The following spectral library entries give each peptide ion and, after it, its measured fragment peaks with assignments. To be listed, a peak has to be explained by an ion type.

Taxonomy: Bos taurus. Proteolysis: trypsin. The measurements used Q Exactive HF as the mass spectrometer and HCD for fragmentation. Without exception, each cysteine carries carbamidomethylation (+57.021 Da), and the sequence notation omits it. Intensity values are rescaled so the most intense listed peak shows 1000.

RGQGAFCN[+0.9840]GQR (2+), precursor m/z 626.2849
1095.452 | 143 <y10> / 1078.434 | 150 <y10-NH3> / 1077.459 | 102 <b10> / 949.383 | 109 <b9> / 910.384 | 131 <y8> / 892.372 | 820 <b8> / 875.343 | 145 <b8-NH3> / 777.342 | 109 <b7> / 617.772 | 1000 <precursor-NH3^2+> / 617.309 | 132 <b6>
360.199 | 815 <y3> / 197.102 | 117 <b2-NH3> / 175.119 | 712 <y1> / 158.091 | 118 <y1-NH3> / 157.108 | 163 <y1-H2O>
P(correct): 0.99

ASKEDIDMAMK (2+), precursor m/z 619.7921
1080.507 | 152 <y9> / 961.432 | 72 <b9> / 952.408 | 730 <y8> / 934.398 | 142 <y8-H2O> / 890.392 | 87 <b8> / 823.366 | 360 <y7> / 759.348 | 127 <b7> / 708.339 | 184 <y6> / 595.256 | 153 <y5> / 584.271 | 167 <y10^2+>
540.756 | 270 <y9^2+> / 532.241 | 100 <y9-NH3^2+> / 531.241 | 92 <b5> / 480.231 | 238 <y4> / 416.214 | 95 <b4> / 398.204 | 76 <b4-H2O> / 349.191 | 207 <y3> / 278.154 | 442 <y2> / 229.118 | 206 <int. DI> / 216.134 | 253 <int. SK>
201.123 | 359 <int. DI-CO> / 198.124 | 93 <int. SK-H2O> / 159.077 | 163 <b2> / 147.113 | 456 <y1> / 131.082 | 72 <a2> / 130.086 | 132 <y1-NH3> / 129.102 | 1000 <y1-H2O>
P(correct): 0.99

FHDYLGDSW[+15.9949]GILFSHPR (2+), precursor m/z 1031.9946
1778.843 | 462 <y15> / 1663.812 | 301 <y14> / 1500.755 | 423 <y13> / 1387.683 | 902 <y12> / 1215.615 | 460 <y10> / 1128.579 | 302 <y9> / 1023.486 | 251 <precursor-NH3^2+> / 926.510 | 331 <y8> / 756.415 | 243 <y6> / 643.330 | 231 <y5>
400.158 | 575 <b3> / 285.135 | 1000 <b2> / 272.171 | 446 <y2> / 175.119 | 592 <y1> / 136.074 | 340 <imm(Y)> / 120.080 | 452 <imm(F)> / 110.071 | 543 <imm(H)>
P(correct): 0.90